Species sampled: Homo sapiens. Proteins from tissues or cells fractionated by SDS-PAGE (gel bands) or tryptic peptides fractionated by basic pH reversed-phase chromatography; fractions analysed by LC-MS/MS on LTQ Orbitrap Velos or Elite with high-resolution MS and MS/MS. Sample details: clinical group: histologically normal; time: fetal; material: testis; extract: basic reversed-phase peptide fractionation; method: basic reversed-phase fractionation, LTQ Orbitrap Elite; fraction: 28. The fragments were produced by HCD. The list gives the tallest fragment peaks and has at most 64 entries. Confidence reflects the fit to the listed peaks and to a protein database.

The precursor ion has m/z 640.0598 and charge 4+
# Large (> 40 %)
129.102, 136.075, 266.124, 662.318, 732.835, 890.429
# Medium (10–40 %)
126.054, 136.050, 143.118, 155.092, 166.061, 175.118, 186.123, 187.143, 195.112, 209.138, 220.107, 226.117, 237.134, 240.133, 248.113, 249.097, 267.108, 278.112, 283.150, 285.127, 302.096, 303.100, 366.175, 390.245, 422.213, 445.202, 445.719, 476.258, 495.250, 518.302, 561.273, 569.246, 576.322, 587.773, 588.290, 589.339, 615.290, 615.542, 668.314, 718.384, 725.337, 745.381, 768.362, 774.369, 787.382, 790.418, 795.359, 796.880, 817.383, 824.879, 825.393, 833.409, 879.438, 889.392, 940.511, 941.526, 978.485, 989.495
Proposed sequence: VHEKADDLGKGGNEESTKTGNAGSR (confidence 0.90)
Theoretical neutral mass: 2556.2164 Da
Bonds covered: 12 of 24
Neutral mass: 2556.210 Da
Residues the ladder does not order: K4-D7, G11-E15, S16-T17, G20-S24
Annotated peaks: y1 = 175.118, a2 = 209.138, b2 = 237.134, internal ADD = 302.096, b3 = 366.175, b8-18^2 = 445.719, b4-18 = 476.258, y6 = 561.273, y18^3 = 588.290, y24^4 = 615.290, y24^4+i = 615.542, y7 = 662.318, y15^2 = 732.835, y23^3 = 774.369, y8 = 790.418, b7 = 795.359, y16^2 = 796.880, b16-18^2 = 824.879, y17^2 = 825.393, b8-18 = 890.429, y10 = 978.485